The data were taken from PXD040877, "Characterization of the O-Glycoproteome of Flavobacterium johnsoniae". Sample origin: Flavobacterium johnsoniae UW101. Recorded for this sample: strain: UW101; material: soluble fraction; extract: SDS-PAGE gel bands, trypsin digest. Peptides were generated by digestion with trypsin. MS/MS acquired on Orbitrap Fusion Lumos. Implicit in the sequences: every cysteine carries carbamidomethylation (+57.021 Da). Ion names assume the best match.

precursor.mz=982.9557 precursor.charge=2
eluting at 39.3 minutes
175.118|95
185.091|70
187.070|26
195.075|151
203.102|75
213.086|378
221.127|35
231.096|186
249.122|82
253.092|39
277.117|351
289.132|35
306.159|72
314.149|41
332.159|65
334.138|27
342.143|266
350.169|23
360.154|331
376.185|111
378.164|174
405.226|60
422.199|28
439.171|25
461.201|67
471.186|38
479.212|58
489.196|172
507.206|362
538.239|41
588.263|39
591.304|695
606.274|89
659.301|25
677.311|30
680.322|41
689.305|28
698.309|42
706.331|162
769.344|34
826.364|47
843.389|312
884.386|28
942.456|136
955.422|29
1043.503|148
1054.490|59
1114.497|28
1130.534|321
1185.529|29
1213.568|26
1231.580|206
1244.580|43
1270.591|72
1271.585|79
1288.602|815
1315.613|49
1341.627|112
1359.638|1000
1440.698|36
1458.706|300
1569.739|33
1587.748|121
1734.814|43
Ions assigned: 1359.638 is y12 | 1288.602 is y11 | 591.304 is y4 | 213.086 is b2-H2O | 507.206 is b4 | 277.117 is internal-FE | 360.154 is b3-H2O | 1130.534 is y9 | 843.389 is y6 | 1458.706 is y13 | 1231.580 is y10 | 231.096 is b2 | 378.164 is b3 | 489.196 is b4-H2O | 706.331 is y5 | 1043.503 is y8 | 942.456 is y7 | 1587.748 is y14 | 1341.627 is y12-H2O | 376.185 is internal-FEV | 175.118 is y1 | 606.274 is b5 | 249.122 is internal-TF | 1271.585 is y11-NH3 | 203.102 is a2 | 1270.591 is y11-H2O | 306.159 is y2 | 405.226 is y3 | 479.212 is a4 | 826.364 is y6-NH3 | 1734.814 is y15 | 680.322 is y12²⁺ | 538.239 is internal-VHDW | 588.263 is b5-H2O | 253.092 is internal-HD | 1440.698 is y13-H2O | 289.132 is y2-NH3 | 221.127 is internal-TF-CO | 1569.739 is y14-H2O | 677.311 is b6 | 689.305 is y5-NH3 | 1213.568 is y10-H2O | 439.171 is internal-HDW | 659.301 is b6-H2O | 350.169 is a3
Best match: (ac)-STFEVAGTSTVHDWVMR - 0.85
Mods: acetylation on the N-terminus | Precursor error: -6.6 ppm | Explained intensity: 87% | Bond coverage: 15 of 16 | Organism: Flavobacterium johnsoniae | Precursor neutral mass: 1963.897 Da